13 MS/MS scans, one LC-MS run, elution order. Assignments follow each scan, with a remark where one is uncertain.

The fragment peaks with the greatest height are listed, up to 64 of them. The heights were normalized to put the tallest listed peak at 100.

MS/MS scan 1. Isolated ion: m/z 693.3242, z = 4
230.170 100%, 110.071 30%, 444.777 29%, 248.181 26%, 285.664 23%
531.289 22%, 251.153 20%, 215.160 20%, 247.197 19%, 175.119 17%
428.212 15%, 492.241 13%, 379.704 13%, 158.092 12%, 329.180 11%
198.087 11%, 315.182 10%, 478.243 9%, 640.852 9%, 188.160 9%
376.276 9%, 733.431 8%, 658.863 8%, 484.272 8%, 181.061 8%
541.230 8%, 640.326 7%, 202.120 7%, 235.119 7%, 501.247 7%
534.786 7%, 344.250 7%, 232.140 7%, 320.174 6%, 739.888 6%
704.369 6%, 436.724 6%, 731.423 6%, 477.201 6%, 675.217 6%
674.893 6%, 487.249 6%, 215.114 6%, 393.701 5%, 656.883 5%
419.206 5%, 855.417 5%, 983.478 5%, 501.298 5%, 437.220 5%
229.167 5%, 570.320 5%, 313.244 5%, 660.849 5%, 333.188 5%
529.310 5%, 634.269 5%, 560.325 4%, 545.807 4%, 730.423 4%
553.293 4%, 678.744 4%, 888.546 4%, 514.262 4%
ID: [+229.1629]-RDS[+79.9663]SES[+79.9663]QLASTESDK[+229.1629]PTTGR
Assignment confidence: fairly high
Not ruled out: [+229.1629]-RDSS[+79.9663]ES[+79.9663]QLASTESDK[+229.1629]PTTGR, very low
The fragments leave the site open.
Elemental formula: C100[13C]8H184N30[15N]2O48P2
Bond coverage: 10 of 19
Protein: Protein ARK2N (ARK2N, Q96B23)
Annotation for the first candidate:
158.092 → y1-NH3
175.119 → y1
215.114 → y2-NH3
230.170 → cleaved tag
232.140 → y2
251.153 → b2^2+
285.664 → b3-H3PO4^2+
329.180 → b4-H3PO4^2+
333.188 → y3
393.701 → b5-H3PO4^2+
444.777 → y6^2+
477.201 → b6-H3PO4^2+
484.272 → b2-NH3
501.298 → b2
514.262 → y5-NH3
531.289 → y5
541.230 → b7-H3PO4^2+
545.807 → y8^2+
560.325 → internal SDK[+229.1629]
570.320 → b3-H3PO4
660.849 → y10^2+
704.369 → y11^2+
739.888 → y12^2+
888.546 → y6

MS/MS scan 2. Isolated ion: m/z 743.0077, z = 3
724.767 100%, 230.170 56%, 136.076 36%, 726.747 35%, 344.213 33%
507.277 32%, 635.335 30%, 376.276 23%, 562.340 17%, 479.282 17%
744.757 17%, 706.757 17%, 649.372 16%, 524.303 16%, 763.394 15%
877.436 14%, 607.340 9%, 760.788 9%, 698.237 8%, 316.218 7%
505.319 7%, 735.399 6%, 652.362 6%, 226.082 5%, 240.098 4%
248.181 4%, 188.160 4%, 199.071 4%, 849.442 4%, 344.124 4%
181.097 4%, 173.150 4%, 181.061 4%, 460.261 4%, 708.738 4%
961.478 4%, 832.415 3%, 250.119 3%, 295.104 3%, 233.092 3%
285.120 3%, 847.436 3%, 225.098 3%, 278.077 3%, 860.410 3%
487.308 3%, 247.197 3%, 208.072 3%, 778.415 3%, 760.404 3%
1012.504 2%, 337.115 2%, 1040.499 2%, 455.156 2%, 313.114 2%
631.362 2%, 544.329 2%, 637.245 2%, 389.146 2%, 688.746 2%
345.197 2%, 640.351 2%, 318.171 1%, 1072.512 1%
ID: [+229.1629]-NYQQNYQNS[+79.9663]ESGEK[+229.1629]
Assignment confidence: high
Elemental formula: C85[13C]8H142N23[15N]2O36P
Bond coverage: 11 of 13
Protein: Y-box-binding protein 1 (YBX1, P67809)
Annotation:
136.076 → imm. Y
230.170 → cleaved tag
316.218 → a1
344.213 → b1
376.276 → y1
479.282 → a2
487.308 → y2-H2O
505.319 → y2
507.277 → b2
544.329 → y3-H2O
562.340 → y3
607.340 → a3
631.362 → y4-H2O
635.335 → b3
649.372 → y4
735.399 → a4
760.404 → y5-H2O
763.394 → b4
778.415 → y5
847.436 → y6-H3PO4
849.442 → a5
860.410 → b5-NH3
877.436 → b5
961.478 → y7-H3PO4
1012.504 → a6
1040.499 → b6

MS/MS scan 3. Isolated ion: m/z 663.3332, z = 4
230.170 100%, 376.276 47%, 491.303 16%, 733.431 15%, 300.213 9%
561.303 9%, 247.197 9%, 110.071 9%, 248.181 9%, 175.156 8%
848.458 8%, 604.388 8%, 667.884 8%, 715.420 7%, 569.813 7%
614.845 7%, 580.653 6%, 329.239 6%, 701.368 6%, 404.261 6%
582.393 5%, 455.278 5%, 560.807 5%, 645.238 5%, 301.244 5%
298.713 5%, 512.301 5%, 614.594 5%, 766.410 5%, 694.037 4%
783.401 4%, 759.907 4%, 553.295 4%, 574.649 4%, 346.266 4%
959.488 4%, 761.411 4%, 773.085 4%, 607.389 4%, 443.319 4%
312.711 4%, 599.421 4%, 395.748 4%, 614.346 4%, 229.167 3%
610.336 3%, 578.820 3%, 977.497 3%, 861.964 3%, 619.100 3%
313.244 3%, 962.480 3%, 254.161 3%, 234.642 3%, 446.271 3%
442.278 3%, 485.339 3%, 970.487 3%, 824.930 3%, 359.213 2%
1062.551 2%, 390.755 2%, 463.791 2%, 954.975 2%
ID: [+229.1629]-VRRPS[+79.9663]ES[+79.9663]DK[+229.1629]EDELDK[+229.1629]
Assignment confidence: high
Elemental formula: C97[13C]12H185N26[15N]3O42P2
Bond coverage: 9 of 14
Protein: A-kinase anchor protein 12 (AKAP12, Q02952)
Annotation:
230.170 → cleaved tag
301.244 → a1
312.711 → b3-NH3^2+
329.239 → b1
376.276 → y1
404.261 → b5-H3PO4^2+
485.339 → b2
491.303 → y2
604.388 → y3
667.884 → y7^2+
715.420 → y4-H2O
733.431 → y4
759.907 → y9-H3PO4^2+
848.458 → y5
959.488 → y6-H2O
977.497 → y6

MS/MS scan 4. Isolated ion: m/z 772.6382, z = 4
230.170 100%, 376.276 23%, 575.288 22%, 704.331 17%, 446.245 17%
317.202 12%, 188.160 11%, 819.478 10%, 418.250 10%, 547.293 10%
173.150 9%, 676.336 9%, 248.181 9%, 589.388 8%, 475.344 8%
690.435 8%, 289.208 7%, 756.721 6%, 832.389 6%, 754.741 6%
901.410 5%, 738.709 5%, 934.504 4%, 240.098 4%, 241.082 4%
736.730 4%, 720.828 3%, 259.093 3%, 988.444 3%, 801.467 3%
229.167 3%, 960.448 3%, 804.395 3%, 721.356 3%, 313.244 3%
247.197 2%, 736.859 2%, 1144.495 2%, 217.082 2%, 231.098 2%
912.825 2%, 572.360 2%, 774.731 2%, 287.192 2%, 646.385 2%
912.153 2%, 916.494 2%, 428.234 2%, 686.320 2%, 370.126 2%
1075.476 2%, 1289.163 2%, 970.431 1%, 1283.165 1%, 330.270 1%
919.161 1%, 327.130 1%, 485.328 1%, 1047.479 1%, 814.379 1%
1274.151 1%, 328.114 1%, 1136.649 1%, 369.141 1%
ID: [+229.1629]-SEEEQS[+79.9663]SSS[+79.9663]VK[+229.1629]K[+229.1629]DETNVK[+229.1629]
Assignment confidence: low
Not ruled out: [+229.1629]-SEEEQSS[+79.9663]SS[+79.9663]VK[+229.1629]K[+229.1629]DETNVK[+229.1629], very low; [+229.1629]-SEEEQSSS[+79.9663]S[+79.9663]VK[+229.1629]K[+229.1629]DETNVK[+229.1629], very low; [+229.1629]-SEEEQS[+79.9663]SS[+79.9663]SVK[+229.1629]K[+229.1629]DETNVK[+229.1629], very low
The fragments leave the site open.
Protein: Heterogeneous nuclear ribonucleoproteins C1/C2 (HNRNPC, P07910)
Annotation for the first candidate:
230.170 → cleaved tag
231.098 → internal ET
241.082 → internal EE-H2O
259.093 → internal EE
289.208 → a1
317.202 → b1
376.276 → y1
418.250 → a2
428.234 → b2-H2O
446.245 → b2
475.344 → y2
547.293 → a3
572.360 → y3-NH3
575.288 → b3
589.388 → y3
646.385 → y7^2+
676.336 → a4
686.320 → b4-H2O
690.435 → y4
704.331 → b4
801.467 → y5-H2O
804.395 → a5
814.379 → b5-H2O
819.478 → y5
832.389 → b5
901.410 → b6-H3PO4
916.494 → y6-H2O
934.504 → y6
988.444 → b7-H3PO4
1075.476 → b8-H3PO4

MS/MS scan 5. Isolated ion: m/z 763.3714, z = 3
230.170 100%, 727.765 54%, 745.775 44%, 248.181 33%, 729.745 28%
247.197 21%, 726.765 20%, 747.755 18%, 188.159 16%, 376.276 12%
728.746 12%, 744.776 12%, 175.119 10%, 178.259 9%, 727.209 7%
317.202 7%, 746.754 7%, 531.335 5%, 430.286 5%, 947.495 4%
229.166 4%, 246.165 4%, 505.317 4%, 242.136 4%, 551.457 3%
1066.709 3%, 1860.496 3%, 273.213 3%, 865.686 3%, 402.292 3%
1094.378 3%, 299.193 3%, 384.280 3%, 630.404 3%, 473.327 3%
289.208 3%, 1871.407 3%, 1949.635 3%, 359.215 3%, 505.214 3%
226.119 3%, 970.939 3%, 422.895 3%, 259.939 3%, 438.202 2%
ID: [+229.1629]-SLTVSDDAES[+79.9663]SEPERK[+229.1629]
Assignment confidence: low
Not ruled out: [+229.1629]-SLTVSDDAESS[+79.9663]EPERK[+229.1629], low
The fragments leave the site open.
Protein: Biorientation of chromosomes in cell division protein 1-like 1 (BOD1L1, Q8NFC6)
Annotation for the first candidate:
230.170 → cleaved tag
289.208 → a1
317.202 → b1
376.276 → y1
402.292 → a2
430.286 → b2
531.335 → b3
630.404 → b4
947.495 → b7

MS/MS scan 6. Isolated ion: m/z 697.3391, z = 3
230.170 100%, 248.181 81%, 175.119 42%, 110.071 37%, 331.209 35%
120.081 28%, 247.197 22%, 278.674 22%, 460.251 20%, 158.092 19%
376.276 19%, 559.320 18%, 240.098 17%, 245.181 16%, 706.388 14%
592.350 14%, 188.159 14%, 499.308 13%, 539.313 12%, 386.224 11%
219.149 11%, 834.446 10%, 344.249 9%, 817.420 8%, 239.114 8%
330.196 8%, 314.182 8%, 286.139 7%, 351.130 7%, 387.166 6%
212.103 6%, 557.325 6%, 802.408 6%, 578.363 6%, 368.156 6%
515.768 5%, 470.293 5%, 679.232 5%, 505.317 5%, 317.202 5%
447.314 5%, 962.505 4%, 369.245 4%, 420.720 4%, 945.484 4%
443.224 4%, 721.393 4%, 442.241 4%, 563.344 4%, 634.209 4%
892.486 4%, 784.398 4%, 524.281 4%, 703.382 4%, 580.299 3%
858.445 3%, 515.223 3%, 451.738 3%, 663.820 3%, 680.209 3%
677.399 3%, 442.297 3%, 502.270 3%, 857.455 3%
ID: [+229.1629]-RTSMGGT[+79.9663]QQQFVEGVR
Assignment confidence: medium
Not ruled out: [+229.1629]-RTS[+79.9663]MGGTQQQFVEGVR, very low
The fragments leave the site open.
Protein: Catenin beta-1 (CTNNB1, P35222)
Annotation for the first candidate:
120.081 → imm. F
158.092 → y1-NH3
175.119 → y1
230.170 → cleaved tag
278.674 → b3-H2O^2+
286.139 → internal VEG
314.182 → y3-NH3
331.209 → y3
442.241 → y4-H2O
443.224 → y4-NH3
451.738 → b7-H3PO4^2+
460.251 → y4
470.293 → b2-NH3
515.768 → b8-H3PO4^2+
557.325 → b3-NH3
559.320 → y5
706.388 → y6
802.408 → b6-NH3
817.420 → y7-NH3
834.446 → y7
945.484 → y8-NH3
962.505 → y8

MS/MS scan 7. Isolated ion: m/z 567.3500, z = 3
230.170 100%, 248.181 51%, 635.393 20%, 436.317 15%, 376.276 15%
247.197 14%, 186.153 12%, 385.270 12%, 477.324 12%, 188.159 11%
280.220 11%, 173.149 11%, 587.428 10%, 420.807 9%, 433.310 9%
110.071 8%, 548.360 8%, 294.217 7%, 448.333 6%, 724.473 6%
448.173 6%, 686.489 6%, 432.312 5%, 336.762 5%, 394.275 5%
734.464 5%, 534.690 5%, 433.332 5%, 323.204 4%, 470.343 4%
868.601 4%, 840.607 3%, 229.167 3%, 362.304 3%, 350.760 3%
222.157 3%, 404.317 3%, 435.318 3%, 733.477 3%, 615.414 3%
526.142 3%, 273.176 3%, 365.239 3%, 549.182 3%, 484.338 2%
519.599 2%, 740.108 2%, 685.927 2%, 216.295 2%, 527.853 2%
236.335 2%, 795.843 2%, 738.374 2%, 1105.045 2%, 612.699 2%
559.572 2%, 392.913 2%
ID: [+229.1629]-K[+229.1629]IS[+79.9663]VVSATK[+229.1629]
Assignment confidence: high
Elemental formula: C65[13C]12H138N14[15N]3O22P
Bond coverage: 7 of 8
Protein: Apoptotic chromatin condensation inducer in the nucleus (ACIN1, Q9UKV3)
Annotation:
230.170 → cleaved tag
294.217 → b1^2+
350.760 → b2^2+
376.276 → y1
385.270 → b3-H3PO4^2+
477.324 → y2
484.338 → b5-H3PO4^2+
527.853 → b6-H3PO4^2+
534.690 → precursor-H3PO4^3+
548.360 → y3
587.428 → b1
635.393 → y4
734.464 → y5
868.601 → b4-H3PO4

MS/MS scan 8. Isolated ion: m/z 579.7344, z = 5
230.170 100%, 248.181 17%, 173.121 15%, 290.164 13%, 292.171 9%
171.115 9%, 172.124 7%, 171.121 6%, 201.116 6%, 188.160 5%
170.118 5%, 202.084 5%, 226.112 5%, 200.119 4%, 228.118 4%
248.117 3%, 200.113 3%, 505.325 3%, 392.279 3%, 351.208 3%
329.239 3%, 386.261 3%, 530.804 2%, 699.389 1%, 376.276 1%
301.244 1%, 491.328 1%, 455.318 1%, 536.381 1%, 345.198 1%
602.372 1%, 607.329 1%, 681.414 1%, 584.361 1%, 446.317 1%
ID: [+229.1629]-VPK[+229.1629]PEPIPEPK[+229.1629]EPS[+79.9663]PEK[+229.1629]
Assignment confidence: fairly high
Elemental formula: C119[13C]16H221N24[15N]4O38P
Bond coverage: 4 of 16
Protein: Serine/arginine repetitive matrix protein 1 (SRRM1, Q8IYB3)
Annotation:
230.170 → cleaved tag
301.244 → a1
329.239 → b1
376.276 → y1
392.279 → b3^2+
584.361 → y3-H2O
602.372 → y3

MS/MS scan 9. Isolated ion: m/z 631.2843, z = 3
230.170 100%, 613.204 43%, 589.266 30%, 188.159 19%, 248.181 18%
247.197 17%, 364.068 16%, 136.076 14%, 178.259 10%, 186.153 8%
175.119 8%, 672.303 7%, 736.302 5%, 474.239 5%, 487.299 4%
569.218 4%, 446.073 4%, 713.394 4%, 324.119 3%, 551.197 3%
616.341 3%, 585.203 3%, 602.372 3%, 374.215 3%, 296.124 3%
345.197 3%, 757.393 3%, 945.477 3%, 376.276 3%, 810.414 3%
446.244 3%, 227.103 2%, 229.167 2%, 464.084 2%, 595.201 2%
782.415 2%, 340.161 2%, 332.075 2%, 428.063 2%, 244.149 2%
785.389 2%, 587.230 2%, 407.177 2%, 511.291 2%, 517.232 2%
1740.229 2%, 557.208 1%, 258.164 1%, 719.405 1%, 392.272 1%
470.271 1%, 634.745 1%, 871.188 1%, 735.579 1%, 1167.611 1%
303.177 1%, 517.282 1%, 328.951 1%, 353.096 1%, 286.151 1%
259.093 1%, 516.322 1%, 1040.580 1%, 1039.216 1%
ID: [+229.1629]-DEDM[+15.9949]LYS[+79.9663]PELAQR
Assignment confidence: high
Elemental formula: C74[13C]4H124N18[15N]O31PS
Bond coverage: 10 of 12
Protein: WW domain-binding protein 11 (WBP11, Q9Y2W2)
Annotation:
136.076 → imm. Y
175.119 → y1
230.170 → cleaved tag
286.151 → y2-NH3
303.177 → y2
345.197 → b1
374.215 → y3
446.244 → a2
470.271 → y4-NH3
474.239 → b2
487.299 → y4
589.266 → b3
616.341 → y5
672.303 → b4-CH4SO
713.394 → y6
736.302 → b4
782.415 → y7-H3PO4
785.389 → b5-CH4SO
945.477 → y8-H3PO4

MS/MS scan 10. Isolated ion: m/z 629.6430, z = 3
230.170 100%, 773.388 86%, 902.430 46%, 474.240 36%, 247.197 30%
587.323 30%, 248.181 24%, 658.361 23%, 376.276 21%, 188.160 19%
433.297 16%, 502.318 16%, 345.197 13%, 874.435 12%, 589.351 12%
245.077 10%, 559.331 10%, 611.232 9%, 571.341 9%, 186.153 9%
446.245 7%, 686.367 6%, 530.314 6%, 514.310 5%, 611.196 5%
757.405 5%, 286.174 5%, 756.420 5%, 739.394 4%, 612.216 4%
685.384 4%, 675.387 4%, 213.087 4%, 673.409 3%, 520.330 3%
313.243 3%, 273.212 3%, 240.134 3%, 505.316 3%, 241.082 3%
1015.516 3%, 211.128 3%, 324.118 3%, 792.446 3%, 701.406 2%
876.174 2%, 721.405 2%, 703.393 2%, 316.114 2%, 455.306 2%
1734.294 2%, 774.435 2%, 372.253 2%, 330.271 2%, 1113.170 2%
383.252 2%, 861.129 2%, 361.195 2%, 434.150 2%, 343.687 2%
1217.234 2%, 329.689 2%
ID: [+229.1629]-DELADEIANS[+79.9663]SGK[+229.1629]
Assignment confidence: medium
Not ruled out: [+229.1629]-DELADEIANSS[+79.9663]GK[+229.1629], very low
The fragments leave the site open.
Protein: Myosin-9 (MYH9, P35579)
Annotation for the first candidate:
230.170 → cleaved tag
245.077 → internal DE
316.114 → internal ADE
345.197 → b1
376.276 → y1
433.297 → y2
446.245 → a2
474.240 → b2
502.318 → y3-H2O
520.330 → y3
559.331 → a3
587.323 → b3
589.351 → y4-H3PO4
658.361 → b4
703.393 → y5-H3PO4
773.388 → b5
774.435 → y6-H3PO4
874.435 → a6
902.430 → b6
1015.516 → b7

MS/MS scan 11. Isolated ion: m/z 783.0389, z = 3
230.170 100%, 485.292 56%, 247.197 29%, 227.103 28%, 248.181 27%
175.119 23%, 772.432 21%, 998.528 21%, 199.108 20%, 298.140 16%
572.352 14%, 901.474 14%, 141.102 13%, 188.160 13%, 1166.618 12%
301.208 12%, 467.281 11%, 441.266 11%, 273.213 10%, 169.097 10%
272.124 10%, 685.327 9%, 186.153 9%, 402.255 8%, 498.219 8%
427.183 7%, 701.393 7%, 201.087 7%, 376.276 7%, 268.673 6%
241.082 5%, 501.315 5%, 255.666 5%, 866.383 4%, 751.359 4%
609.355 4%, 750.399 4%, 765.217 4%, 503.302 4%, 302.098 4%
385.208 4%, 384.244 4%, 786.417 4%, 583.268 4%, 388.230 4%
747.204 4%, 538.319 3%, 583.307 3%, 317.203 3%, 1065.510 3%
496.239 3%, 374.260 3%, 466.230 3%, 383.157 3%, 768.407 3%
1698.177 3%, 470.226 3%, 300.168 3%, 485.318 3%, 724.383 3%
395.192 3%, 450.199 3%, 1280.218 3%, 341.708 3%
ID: [+229.1629]-ATT[+79.9663]PADGEEPAPEAEALAAAR
Assignment confidence: high
Elemental formula: C93[13C]4H157N25[15N]O39P
Bond coverage: 14 of 20
Protein: EKC/KEOPS complex subunit TP53RK (TP53RK, Q96S44)
Annotation:
175.119 → y1
230.170 → cleaved tag
272.124 → internal AEA
273.213 → a1
298.140 → internal EPA
300.168 → y3-NH3
301.208 → b1
302.098 → internal DGE
374.260 → a2
384.244 → b2-H2O
385.208 → internal AEAL
388.230 → y4
395.192 → internal EPAP
402.255 → b2
427.183 → internal EEPA
466.230 → internal PAPEA
485.292 → b3-H3PO4
498.219 → internal PEAEA
501.315 → y5
572.352 → y6
583.268 → b3
701.393 → y7
751.359 → b5
768.407 → b6-H3PO4
772.432 → y8
866.383 → b6
901.474 → y9
998.528 → y10
1166.618 → y12

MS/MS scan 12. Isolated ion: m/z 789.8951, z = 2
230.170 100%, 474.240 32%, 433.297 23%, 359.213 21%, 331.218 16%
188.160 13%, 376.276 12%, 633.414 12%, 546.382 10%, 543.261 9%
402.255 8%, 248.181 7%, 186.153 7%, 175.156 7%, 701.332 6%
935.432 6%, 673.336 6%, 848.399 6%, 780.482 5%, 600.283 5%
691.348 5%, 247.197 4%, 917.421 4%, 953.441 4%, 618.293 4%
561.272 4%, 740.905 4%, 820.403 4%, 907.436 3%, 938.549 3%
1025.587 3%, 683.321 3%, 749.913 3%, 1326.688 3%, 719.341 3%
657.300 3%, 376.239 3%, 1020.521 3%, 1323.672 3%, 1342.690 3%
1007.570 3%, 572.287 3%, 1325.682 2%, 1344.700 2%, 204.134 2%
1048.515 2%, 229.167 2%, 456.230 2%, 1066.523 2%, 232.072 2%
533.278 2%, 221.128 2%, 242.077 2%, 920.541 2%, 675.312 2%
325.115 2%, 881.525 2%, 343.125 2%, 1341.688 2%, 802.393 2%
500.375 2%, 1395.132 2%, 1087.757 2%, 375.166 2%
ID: [+229.1629]-EDSGT[+79.9663]FSLGK[+229.1629]
Assignment confidence: medium
Not ruled out: [+229.1629]-EDS[+79.9663]GTFSLGK[+229.1629], very low
The fragments leave the site open.
Protein: Interferon-inducible double-stranded RNA-dependent protein kinase activator A (PRKRA, O75569)
Annotation for the first candidate:
230.170 → cleaved tag
331.218 → a1
359.213 → b1
376.276 → y1
433.297 → y2
456.230 → b2-H2O
474.240 → b2
533.278 → a3
543.261 → b3-H2O
546.382 → y3
561.272 → b3
600.283 → b4-H2O
618.293 → b4
633.414 → y4
701.332 → b5-H3PO4
740.905 → precursor-H3PO4^2+
780.482 → y5
848.399 → b6-H3PO4
920.541 → y7-H3PO4
935.432 → b7-H3PO4
1007.570 → y8-H3PO4
1048.515 → b8-H3PO4

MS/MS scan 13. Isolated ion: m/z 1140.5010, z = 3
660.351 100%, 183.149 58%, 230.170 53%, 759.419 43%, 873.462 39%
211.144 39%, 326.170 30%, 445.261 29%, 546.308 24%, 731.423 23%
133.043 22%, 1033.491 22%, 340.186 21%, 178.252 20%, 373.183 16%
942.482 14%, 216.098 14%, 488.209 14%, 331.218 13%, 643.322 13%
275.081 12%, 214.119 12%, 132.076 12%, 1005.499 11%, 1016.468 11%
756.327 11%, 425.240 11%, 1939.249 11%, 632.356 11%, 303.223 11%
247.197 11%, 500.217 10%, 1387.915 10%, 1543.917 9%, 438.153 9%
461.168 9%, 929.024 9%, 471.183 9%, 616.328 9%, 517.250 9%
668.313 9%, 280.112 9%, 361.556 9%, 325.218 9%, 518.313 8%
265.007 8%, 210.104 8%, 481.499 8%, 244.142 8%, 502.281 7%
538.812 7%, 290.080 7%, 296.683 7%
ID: [+229.1629]-TNTNVNC[+57.0215]PIEC[+57.0215]FMPLDVQADREDS[+79.9663]RE
Assignment confidence: fairly high
Elemental formula: C134[13C]4H221N39[15N]O53PS3
Bond coverage: 7 of 25
Protein: Fibronectin (FN1, P02751)
Annotation:
133.043 → imm. C(cam)
230.170 → cleaved tag
303.223 → a1
326.170 → internal PLD
331.218 → b1
340.186 → internal PIE
373.183 → y3-H3PO4
425.240 → internal PLDV
445.261 → b2
488.209 → y4-H3PO4
500.217 → internal C[+57.0215]PIE
518.313 → a3
546.308 → b3
632.356 → a4
643.322 → b4-NH3
660.351 → b4
731.423 → a5
759.419 → b5
873.462 → b6
1005.499 → a7
1016.468 → b7-NH3
1033.491 → b7

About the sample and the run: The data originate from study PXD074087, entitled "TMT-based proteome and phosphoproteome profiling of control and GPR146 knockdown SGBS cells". Species: Homo sapiens. Sample details: strain: SGBS; material: preadipocyte cells; extract: TiO2-enriched phosphopeptides; multiplexed conditions: control and GPR146 knockdown, 3 replicates each. The digest was prepared with trypsin. Fragmentation by HCD; spectra measured on Orbitrap Fusion Lumos.